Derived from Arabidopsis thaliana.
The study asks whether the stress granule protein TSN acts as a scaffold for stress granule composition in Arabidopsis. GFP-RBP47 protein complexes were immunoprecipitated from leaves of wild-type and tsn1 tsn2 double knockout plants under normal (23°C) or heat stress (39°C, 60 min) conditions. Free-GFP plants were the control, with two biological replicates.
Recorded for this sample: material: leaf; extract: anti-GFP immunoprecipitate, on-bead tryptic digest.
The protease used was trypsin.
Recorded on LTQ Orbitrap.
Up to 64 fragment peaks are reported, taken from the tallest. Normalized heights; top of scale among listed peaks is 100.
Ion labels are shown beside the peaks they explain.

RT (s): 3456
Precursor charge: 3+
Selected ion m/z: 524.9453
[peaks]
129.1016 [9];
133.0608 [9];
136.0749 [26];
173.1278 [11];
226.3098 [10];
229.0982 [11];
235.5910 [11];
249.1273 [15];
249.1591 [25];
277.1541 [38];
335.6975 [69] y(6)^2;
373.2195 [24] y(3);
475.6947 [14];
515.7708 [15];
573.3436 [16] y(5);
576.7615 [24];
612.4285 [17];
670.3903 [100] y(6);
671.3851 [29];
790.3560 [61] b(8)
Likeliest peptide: KAEASSSEIPSIPTR
Probability: 0.90
Chemical formula: C66H113N19O25; Calculated mass: 1571.8155 Da; Error: -0.9 ppm; Matched intensity: 50%; Bond coverage: 4 of 14; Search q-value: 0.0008